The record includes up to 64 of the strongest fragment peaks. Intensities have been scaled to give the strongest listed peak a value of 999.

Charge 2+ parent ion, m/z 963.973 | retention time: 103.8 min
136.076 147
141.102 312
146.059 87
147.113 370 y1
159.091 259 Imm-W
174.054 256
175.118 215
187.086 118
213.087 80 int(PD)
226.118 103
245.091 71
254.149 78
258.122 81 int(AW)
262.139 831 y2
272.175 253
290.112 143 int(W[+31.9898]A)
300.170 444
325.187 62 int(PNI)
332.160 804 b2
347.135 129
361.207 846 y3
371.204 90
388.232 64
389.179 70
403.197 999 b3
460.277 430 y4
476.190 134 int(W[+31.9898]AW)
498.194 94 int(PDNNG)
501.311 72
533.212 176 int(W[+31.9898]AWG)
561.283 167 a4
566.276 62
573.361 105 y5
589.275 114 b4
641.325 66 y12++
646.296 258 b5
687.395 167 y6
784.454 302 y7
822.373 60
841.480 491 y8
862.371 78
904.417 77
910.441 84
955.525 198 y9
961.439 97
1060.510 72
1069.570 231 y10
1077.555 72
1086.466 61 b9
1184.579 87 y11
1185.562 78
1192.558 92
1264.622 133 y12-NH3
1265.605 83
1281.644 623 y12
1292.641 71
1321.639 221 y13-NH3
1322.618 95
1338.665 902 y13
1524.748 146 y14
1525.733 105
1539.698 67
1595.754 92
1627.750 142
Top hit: IW[+31.9898]AWGPDNNGPNIVVDK
Est. probability: 0.85
Mods: dioxidation on W2; Chemical formula: C87H127N23O27; Monoisotopic mass: 1925.9272 Da; Backbone bonds with an ion: 15 of 16; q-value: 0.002; Protein match: Tr-type G domain-containing protein (PANT1444_LOCUS1157, A0A7S0E0A0); Location: 641-657

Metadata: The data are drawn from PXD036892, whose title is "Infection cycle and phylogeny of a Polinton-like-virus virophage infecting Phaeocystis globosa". The study isolates and characterises a virophage (PgVV-14T) that co-infects the alga Phaeocystis globosa together with the giant virus PgV-14T. Proteomics was done on purified viral particles, a virophage-only lysate, and infected versus control cells at early, middle and late infection (4, 6 and 8 h). Experimental condition: method: Q Exactive HF. Digested with trypsin. Tandem mass spectra were obtained by HCD.